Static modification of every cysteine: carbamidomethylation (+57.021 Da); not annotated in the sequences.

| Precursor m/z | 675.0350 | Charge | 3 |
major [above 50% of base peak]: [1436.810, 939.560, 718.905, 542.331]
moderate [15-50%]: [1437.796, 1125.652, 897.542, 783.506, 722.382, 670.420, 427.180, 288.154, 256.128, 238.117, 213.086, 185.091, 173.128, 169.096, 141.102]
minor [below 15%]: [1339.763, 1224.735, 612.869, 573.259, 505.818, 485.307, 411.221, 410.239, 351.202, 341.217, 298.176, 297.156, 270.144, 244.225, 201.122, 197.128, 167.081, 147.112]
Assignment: APSISMPDVDLNLKGPQIK (high)
Formula: C89H151N23O28S | Mass error: +0.6 ppm | Explained intensity: 79% | Bond coverage: 13 of 18 | Observed mass: 2022.083 Da
Interpreted peaks:
141.102 a2
147.112 y1
167.081 int. PS-H2O
169.096 b2
173.128 int. SI-CO
185.091 int. PS
201.122 int. SI
213.086 int. PD
238.117 b3-H2O
256.128 b3
270.144 int. SIS-H2O
288.154 int. SIS
298.176 int. PSI
341.217 int. LNL
351.202 b4-H2O
427.180 int. PDVD
485.307 y4
505.818 y9^2
542.331 y5
612.869 y11^2
670.420 y6
718.905 y13^2
783.506 y7
897.542 y8
1125.652 y10
1224.735 y11
1339.763 y12
1436.810 y13

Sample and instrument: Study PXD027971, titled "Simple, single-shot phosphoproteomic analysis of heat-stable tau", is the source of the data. Species listed for the study: Macaca mulatta and Rattus norvegicus. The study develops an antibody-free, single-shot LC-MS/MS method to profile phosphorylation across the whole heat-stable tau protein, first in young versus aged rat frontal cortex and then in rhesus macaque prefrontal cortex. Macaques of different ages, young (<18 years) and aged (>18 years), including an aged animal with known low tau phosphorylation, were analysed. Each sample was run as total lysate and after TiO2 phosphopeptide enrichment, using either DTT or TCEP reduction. Conditions of this sample: material: dorsolateral prefrontal cortex; time: 7 years of age; age group: young; extract: heat-stable fraction, total lysate (unenriched). The digestion used trypsin. Mass spectrometer used: Q Exactive.